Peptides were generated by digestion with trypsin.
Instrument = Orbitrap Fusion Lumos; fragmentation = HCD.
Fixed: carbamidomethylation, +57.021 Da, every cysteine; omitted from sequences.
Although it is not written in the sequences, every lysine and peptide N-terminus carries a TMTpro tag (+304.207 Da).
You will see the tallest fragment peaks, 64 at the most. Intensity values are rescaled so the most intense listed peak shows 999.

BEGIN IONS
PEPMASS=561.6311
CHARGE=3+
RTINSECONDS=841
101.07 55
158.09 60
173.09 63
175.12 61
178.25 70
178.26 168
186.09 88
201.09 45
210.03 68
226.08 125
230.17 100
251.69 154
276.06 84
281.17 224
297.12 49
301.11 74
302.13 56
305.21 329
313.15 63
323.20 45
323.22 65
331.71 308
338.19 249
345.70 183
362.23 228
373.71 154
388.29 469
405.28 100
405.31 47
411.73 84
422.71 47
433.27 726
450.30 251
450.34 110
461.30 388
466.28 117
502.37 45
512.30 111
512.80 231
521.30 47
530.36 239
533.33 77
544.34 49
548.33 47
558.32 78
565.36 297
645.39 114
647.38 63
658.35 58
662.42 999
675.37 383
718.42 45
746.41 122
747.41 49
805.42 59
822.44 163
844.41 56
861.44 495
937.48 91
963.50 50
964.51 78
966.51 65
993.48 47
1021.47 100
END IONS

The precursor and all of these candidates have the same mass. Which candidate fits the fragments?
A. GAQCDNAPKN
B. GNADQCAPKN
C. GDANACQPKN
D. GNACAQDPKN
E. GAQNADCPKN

(E)
In terms of matched b and y ions, the counts are 6 for A, 5 for B, 5 for C, 5 for D and 12 for E.

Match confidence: 0.99
Interpreted peaks:
- 565.36: y2
- 662.42: y3
- 331.71: y3^2+
- 822.44: y4
- 411.73: y4^2+
- 937.48: y5
- 362.23: b1
- 433.27: b2
- 675.37: b4
- 746.41: b5
- 861.44: b6
- 1021.47: b7
- 548.33: y2-NH3
- 645.39: y3-NH3
- 323.20: y3-NH3^2+
- 805.42: y4-NH3
- 658.35: b4-NH3
- 844.41: b6-NH3
- 405.28: a2
- 533.33: a3
- 647.38: a4
- 718.42: a5
- 993.48: a7
- 158.09: internal-NA-CO
- 186.09: internal-NA
- 276.06: internal-DC
- 301.11: internal-NAD
- 502.37: internal-PK-CO
- 530.36: internal-PK
- 101.07: Q immonium
- 305.21: whole tag